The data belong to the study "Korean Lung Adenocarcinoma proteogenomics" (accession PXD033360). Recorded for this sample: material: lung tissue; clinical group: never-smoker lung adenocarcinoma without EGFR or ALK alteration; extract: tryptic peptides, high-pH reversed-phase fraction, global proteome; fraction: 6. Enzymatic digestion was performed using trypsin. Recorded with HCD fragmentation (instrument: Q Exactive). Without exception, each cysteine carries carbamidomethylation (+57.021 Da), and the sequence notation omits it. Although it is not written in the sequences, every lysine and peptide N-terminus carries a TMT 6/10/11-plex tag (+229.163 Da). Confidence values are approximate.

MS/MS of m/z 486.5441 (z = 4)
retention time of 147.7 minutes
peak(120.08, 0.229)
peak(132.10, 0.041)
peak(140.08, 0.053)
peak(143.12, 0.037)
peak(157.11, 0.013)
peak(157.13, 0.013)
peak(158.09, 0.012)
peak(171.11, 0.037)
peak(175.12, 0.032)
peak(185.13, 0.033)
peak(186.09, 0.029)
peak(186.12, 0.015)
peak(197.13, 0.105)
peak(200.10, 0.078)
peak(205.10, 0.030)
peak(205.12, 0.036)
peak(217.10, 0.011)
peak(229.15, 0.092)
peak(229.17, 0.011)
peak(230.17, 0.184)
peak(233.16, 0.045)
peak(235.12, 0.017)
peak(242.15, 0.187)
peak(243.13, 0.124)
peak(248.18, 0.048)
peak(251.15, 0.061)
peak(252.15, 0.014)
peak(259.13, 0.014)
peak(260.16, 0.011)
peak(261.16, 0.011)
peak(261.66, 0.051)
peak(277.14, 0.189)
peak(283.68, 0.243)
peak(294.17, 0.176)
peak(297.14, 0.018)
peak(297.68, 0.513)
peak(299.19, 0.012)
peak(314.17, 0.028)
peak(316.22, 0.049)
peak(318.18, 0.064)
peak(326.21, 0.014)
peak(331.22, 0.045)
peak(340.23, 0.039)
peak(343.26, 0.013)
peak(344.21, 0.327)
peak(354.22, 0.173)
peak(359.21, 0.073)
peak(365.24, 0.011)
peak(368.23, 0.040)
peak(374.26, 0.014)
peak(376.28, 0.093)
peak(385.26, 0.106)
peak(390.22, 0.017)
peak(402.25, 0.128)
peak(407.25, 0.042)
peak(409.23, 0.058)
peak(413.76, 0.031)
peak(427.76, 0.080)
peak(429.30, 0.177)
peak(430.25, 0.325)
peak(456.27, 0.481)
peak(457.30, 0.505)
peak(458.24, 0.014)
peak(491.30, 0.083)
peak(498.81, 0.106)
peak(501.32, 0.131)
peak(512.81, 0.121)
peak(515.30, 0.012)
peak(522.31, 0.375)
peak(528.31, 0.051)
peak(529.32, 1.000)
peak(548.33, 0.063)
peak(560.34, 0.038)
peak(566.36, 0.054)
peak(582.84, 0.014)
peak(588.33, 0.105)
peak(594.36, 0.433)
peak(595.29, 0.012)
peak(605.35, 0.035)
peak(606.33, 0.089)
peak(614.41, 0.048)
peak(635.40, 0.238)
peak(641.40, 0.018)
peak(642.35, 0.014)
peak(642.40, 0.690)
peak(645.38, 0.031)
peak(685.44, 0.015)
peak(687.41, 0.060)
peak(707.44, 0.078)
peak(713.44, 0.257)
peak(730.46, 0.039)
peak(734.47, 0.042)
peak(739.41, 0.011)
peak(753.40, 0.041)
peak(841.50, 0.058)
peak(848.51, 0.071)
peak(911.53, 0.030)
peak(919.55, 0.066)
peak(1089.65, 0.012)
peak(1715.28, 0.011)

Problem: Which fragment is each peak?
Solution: 132.10: y(1); 229.15: y(2); 385.26: y(3); 522.31: y(4); 261.66: y(4)++; 635.40: y(5); 734.47: y(6); 848.51: y(7); 919.55: y(8); 1089.65: y(10); 344.21: b(1); 457.30: b(2); 594.36: b(3); 297.68: b(3)++; 707.44: b(4); 354.22: b(4)++; 427.76: b(5)++; 911.53: b(6); 456.27: b(6)++; 512.81: b(7)++; 548.33: b(8)++; 605.35: b(9)++; 368.23: y(3)-NH3; 316.22: a(1); 429.30: a(2); 566.36: a(3); 143.12: GL-CO internal; 157.13: LA-CO internal; 158.09: AN-CO internal; 171.11: GL internal; 185.13: LA internal; 186.09: AN internal; 205.10: FG internal; 233.16: IF-CO internal; 242.15: GLA internal; 251.15: IH internal; 261.16: IF internal; 294.17: HR internal; 318.18: IFG internal; 407.25: LHR internal; 120.08: imm. F; 230.17: whole tag

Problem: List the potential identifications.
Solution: NIHIFGLANVLHRPI (secure)

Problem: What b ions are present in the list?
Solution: b1, b2, b3, b4, b5, b6, b7, b8 and b9.

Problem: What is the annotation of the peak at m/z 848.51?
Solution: The peak at m/z 848.51 is the ion y(7), which here means the last 7 residues (NVLHRPI), charge 1+.

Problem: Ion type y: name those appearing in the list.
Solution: y1, y2, y3, y4, y5, y6, y7, y8 and y10.

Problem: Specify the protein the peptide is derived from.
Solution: Deubiquitinating protein VCPIP1 (VCPIP1, Q96JH7), residues 289 to 303.